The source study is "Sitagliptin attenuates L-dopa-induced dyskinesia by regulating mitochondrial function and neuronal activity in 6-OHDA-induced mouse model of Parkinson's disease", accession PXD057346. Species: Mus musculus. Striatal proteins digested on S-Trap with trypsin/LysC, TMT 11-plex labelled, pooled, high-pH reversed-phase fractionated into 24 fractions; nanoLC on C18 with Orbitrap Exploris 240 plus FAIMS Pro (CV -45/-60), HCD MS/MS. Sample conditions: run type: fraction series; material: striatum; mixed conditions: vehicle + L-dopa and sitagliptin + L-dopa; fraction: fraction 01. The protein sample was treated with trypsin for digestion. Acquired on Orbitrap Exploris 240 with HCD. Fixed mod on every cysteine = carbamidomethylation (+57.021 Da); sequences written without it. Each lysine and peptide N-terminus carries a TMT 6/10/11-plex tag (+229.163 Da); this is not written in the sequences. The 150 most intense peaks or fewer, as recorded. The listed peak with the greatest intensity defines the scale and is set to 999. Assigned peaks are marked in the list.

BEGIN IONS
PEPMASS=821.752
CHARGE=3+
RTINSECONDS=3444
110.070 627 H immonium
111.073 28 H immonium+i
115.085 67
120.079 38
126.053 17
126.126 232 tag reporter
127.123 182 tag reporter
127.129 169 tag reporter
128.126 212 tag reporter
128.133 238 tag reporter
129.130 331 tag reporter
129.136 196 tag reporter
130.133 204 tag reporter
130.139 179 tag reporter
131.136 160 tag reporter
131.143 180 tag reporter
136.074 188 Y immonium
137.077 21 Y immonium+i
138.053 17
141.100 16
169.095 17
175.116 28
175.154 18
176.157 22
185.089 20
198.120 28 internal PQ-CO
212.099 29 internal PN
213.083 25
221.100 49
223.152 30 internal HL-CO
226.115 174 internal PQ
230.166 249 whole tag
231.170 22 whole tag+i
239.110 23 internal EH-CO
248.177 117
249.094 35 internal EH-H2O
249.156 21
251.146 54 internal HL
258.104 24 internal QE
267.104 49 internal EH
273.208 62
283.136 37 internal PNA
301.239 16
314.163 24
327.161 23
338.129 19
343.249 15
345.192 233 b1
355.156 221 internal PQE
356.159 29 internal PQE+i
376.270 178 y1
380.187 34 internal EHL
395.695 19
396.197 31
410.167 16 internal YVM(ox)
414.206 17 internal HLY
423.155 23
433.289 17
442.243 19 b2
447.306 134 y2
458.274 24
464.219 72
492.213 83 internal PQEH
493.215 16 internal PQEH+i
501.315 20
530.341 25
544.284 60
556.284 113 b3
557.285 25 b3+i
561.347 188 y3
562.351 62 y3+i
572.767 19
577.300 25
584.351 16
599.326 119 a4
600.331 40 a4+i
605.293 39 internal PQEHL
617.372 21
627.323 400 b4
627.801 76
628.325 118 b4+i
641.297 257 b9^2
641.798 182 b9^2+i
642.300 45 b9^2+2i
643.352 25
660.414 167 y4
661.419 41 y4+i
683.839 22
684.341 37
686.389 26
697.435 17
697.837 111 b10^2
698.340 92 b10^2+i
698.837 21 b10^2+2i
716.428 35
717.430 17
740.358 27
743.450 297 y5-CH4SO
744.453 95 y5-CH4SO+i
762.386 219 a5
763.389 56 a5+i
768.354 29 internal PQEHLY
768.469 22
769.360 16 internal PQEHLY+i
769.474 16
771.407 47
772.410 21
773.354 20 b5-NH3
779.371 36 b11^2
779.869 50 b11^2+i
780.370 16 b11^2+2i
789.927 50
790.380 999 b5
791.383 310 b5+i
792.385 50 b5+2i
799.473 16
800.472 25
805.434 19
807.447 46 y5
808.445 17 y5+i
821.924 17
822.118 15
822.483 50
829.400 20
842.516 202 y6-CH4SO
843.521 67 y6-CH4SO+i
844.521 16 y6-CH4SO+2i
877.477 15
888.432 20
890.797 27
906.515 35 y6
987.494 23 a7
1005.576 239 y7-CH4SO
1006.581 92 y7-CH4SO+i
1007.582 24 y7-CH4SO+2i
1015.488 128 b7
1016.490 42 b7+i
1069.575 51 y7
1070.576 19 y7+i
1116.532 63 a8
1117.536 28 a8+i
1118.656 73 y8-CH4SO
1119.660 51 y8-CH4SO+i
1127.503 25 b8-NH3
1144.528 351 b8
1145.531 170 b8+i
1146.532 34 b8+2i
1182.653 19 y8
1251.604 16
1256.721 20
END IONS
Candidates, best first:
1. DPNAYPQEHLYVM(ox)VNAK, probability 99%
Modifications: oxidation on M13; Molecular formula: C105[13C]8H173N25[15N]2O32S; Theoretical neutral mass: 2462.2670 Da; Explained intensity: 86%; Cleavages seen: 15 of 16; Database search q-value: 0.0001; Stretches of unproven order: P6-Q7